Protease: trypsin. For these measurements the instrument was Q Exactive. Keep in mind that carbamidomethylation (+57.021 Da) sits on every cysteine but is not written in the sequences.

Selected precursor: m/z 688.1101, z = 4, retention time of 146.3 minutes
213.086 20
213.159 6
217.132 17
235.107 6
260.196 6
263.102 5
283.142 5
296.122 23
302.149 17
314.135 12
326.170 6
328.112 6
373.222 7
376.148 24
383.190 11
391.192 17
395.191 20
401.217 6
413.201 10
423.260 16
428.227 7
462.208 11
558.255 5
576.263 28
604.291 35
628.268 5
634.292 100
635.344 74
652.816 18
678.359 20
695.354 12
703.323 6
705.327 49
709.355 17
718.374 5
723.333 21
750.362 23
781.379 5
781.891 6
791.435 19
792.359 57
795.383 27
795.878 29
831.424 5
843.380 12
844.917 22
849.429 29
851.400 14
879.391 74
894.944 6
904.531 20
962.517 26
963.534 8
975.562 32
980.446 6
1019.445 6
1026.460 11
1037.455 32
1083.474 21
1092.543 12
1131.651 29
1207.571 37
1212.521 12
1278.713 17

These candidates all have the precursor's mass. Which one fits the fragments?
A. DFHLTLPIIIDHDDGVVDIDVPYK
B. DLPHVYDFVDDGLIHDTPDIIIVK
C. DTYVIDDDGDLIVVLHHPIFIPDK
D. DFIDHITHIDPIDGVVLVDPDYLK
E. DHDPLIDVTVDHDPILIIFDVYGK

D
b and y ions matched in the spectrum: 3 for A, 1 for B, 0 for C, 15 for D and 1 for E.

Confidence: very high
Annotated peaks: 635.344 is y5, 1207.571 is b10, 604.291 is b10²⁺, 795.878 is b14²⁺+i, 849.429 is y7, 795.383 is b14²⁺, 962.517 is y8, 376.148 is PDY internal, 750.362 is y6, 844.917 is b15²⁺, 652.816 is b11²⁺, 709.355 is b12²⁺, 423.260 is y3, 1092.543 is b9, 383.190 is PIDG internal, 235.107 is a2, 328.112 is DPD internal, 260.196 is y2, 326.170 is IDP internal, 628.268 is b5, 831.424 is y7-H2O, 263.102 is b2